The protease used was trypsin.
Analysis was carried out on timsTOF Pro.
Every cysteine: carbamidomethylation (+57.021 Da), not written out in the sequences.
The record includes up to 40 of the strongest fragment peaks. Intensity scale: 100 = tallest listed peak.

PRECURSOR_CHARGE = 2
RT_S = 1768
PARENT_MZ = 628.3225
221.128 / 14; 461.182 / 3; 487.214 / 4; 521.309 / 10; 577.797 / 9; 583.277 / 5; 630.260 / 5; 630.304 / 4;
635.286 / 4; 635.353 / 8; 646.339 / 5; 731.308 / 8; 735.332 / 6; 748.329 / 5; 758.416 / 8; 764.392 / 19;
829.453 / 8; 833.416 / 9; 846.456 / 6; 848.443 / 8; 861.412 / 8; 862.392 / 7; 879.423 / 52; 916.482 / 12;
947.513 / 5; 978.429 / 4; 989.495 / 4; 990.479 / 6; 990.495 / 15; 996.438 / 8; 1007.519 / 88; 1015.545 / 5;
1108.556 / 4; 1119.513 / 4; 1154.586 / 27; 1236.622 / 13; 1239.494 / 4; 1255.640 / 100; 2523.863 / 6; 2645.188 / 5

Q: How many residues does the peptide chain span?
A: Length: 10 residues.

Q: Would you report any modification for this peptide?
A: No.

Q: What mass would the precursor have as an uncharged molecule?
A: The m/z less the proton mass (1.00728), all multiplied by 2, is 1254.630 Da.

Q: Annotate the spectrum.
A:
ion	m/z
a2	221.128
int KDEN	487.214
y4	521.309
y9++	577.797
y5	635.353
b6	735.332
y6	764.392
y7-H2O	861.412
y7-NH3	862.392
y7	879.423
b8-H2O	978.429
y8-NH3	990.495
b8	996.438
y8	1007.519
y9	1154.586
parent	1255.640

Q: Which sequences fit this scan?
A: TFKDENFNLK
Match confidence: near certain

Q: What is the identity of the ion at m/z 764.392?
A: The identity of the m/z 764.392 peak is y6: the last 6 residues (ENFNLK), charge 1+.

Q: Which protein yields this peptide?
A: Peptidyl-prolyl cis-trans isomerase E (EDS130_LOCUS26321, A0A814TAZ3, Adineta ricciae), residues 239 to 248 (shared; other genes: 5).